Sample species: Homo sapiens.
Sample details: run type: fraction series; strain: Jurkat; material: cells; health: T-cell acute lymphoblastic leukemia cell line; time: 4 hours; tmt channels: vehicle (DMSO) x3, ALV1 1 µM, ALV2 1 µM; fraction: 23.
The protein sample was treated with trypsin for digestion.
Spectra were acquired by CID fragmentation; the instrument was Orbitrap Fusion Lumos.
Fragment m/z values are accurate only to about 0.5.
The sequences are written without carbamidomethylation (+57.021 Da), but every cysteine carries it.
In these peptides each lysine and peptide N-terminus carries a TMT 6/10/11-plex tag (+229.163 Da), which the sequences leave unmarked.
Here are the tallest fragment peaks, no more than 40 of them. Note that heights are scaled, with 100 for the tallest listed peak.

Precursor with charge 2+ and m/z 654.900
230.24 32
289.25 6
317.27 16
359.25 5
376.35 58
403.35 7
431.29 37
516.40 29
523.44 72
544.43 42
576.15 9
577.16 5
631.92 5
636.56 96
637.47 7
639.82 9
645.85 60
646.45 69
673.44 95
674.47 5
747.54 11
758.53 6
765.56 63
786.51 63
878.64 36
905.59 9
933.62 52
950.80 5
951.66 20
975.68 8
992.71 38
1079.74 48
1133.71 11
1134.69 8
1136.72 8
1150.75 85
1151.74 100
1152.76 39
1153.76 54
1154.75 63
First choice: SNLELFK [99%]
Monoisotopic mass: 1307.7855 Da
Share of listed intensity explained: 59%
Bond coverage: 6 of 6
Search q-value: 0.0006
Taxon: Homo sapiens
Stretches of unproven order: none
Annotation:
y3 636.56
b4 673.44
y2 523.44
b5 786.51
y4 765.56
p-H2O 2+ 645.85
y1 376.35
b6 933.62
b3 544.43
y6 992.71
b2 431.29
y5 878.64
a3 516.40
b1 317.27
y4-H2O 747.54
a6 905.59
y6-NH3 975.68
y3 M+1 637.47
a2 403.35
a1 289.25
a5 758.53
b4 M+1 674.47
y1-NH3 359.25